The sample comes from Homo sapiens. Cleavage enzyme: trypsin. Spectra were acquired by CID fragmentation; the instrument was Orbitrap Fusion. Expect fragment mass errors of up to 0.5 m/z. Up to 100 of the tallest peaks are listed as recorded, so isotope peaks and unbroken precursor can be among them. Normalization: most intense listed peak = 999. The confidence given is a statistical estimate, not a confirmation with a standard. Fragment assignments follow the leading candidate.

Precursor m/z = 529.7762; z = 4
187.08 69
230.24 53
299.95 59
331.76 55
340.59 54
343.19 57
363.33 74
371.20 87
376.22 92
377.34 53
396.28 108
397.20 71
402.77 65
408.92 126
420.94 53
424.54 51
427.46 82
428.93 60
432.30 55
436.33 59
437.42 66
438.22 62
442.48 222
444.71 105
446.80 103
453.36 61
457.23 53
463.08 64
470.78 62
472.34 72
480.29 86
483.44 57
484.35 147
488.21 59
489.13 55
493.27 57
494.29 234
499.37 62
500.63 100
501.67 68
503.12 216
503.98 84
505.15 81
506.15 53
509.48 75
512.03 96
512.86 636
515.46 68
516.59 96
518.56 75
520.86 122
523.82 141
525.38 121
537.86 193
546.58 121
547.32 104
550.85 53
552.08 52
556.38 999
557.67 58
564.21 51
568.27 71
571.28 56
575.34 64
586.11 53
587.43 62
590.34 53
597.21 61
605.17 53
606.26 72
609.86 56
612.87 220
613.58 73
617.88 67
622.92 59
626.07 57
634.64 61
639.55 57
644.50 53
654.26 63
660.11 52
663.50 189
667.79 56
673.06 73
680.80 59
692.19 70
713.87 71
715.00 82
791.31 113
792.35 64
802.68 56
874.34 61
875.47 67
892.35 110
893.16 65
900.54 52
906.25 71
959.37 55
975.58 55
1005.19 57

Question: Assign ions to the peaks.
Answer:
| m/z | ion |
|---|---|
| 556.38 | y8^2+ |
| 512.86 | y7^2+ |
| 494.29 | b10-H2O^2+ |
| 612.87 | y9^2+ |
| 503.12 | b10^2+ |
| 537.86 | b11-H2O^2+ |
| 663.50 | y10^2+ |
| 484.35 | y6^2+ |
| 408.92 | y9^3+ |
| 546.58 | b11^2+ |
| 525.38 | p-H2O^4+ |
| 791.31 | b8 |
| 892.35 | b9 |
| 396.28 | b8^2+ |
| 446.80 | b9^2+ |
| 376.22 | y1 |
| 692.19 | b7 |
| 893.16 | b9 iso1 |
| 792.35 | b8 iso1 |

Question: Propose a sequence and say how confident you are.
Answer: VPGHEDGVTISGLEPDHK(tmt) (confidence 0.99)

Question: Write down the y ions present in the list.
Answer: y1, y6, y7, y8, y9 and y10.

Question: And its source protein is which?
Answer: Tenascin-X (TNXB, P22105), residues 2240 to 2257.

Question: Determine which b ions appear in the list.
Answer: b7, b8, b9, b10 and b11.